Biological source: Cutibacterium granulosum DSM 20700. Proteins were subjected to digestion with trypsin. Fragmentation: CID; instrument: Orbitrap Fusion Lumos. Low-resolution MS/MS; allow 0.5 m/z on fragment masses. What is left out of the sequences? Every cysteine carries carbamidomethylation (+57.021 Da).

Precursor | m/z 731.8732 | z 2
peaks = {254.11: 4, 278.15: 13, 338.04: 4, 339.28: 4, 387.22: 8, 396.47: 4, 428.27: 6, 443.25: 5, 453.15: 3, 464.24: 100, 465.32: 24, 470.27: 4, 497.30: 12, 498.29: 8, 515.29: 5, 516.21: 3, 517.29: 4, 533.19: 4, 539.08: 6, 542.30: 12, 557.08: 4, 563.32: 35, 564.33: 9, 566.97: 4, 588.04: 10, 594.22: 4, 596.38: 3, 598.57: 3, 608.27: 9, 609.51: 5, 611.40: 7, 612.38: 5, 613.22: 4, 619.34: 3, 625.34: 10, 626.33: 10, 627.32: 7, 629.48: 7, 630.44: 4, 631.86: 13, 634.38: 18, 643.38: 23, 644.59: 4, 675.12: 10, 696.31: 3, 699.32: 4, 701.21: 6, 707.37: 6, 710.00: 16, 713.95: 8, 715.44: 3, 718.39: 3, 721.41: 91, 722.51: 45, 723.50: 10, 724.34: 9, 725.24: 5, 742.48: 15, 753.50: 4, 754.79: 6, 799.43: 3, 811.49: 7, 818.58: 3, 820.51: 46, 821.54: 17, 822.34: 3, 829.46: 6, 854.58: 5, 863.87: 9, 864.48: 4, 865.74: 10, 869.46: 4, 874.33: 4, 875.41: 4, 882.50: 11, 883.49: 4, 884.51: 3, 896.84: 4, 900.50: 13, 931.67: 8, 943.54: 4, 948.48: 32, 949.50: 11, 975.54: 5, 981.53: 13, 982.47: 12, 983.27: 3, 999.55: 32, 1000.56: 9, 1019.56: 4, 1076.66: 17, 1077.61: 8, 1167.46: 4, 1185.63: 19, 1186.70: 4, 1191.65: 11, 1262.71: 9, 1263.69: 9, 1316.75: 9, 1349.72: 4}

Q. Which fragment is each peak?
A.
278.15,y2 +MK
464.24,y3 +W
563.32,y4 +V
634.38,y5 +A
721.41,y6 +S
820.51,y7 +V
948.48,y8 +Q
1076.66,y9 +Q
1191.65,y10 +D
596.38,y10^2
1262.71,y11 +A
631.86,y11^2
1349.72,y12 +S
387.22,b4
515.29,b5 +Q
643.38,b6 +Q
742.48,b7 +V
829.46,b8 +S
900.50,b9 +A
999.55,b10 +V
1185.63,b11 +W
1316.75,b12 +M
254.11,b3-H2O
497.30,b5-H2O
625.34,b6-H2O
811.49,b8-H2O
882.50,b9-H2O
981.53,b10-H2O
465.32,y3 M+1
564.33,y4 M+1
722.51,y6 M+1
821.54,y7 M+1
949.50,y8 M+1
1000.56,b10 M+1
1077.61,y9 M+1
1186.70,b11 M+1

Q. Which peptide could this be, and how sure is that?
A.
#1 LSADQQVSAVWMK | 99%

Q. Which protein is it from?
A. Efflux ABC transporter, permease protein (L860_05990, A0A9X5LTI3), residues 662 to 674 (not unique: other genes encoding it, 1).

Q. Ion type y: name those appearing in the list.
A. y2, y3, y4, y5, y6, y7, y8, y9, y10, y11 and y12.